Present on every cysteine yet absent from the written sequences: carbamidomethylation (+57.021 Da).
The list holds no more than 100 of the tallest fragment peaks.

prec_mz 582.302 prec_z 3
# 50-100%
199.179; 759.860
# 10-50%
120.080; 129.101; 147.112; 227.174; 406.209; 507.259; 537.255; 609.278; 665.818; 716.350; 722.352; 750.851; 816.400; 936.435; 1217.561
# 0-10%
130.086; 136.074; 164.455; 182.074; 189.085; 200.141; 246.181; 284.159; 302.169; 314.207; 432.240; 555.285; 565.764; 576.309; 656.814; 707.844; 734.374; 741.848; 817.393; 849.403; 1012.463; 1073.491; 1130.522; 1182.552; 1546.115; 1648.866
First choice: LLSTLSGHSDQVTCVK
Posterior probability: 99%
Other candidates: none close
Elemental formula: C73H125N21O26S | From protein: Autophagic-related protein 16.1 (atg-16.1, Q19124) | Location: 319-334 | Protein's organism: Caenorhabditis elegans | Neutral mass: 1743.884 Da | Residues the ladder does not order: Q11-V12
Annotation:
129.101  y1-H2O+
130.086  y1-NH3+
147.112  y1+
189.085  int. ST
199.179  a2+
227.174  b2+
246.181  y2+
284.159  int. LST-H2O
302.169  int. LST
314.207  b3+
406.209  y3+
507.259  y4+
537.255  y9++
565.764  y10++
609.278  y11++
656.814  y12-H2O++
665.818  y12++
707.844  y13-NH3++
716.350  y13++
734.374  y6+
741.848  b14-NH3++
750.851  y14-H2O++
759.860  y14++
816.400  y15++
849.403  y7+
936.435  y8+
1073.491  y9+
1130.522  y10+
1217.561  y11+

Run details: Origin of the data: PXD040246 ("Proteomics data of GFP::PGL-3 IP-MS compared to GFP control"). The analysed material came from Caenorhabditis elegans. Sample details: material: embryos; treatment: heat stress (26 °C); extract: GFP-Trap immunoprecipitation. The peptides come from proteins digested with trypsin. Measured on Orbitrap Exploris 480 (HCD).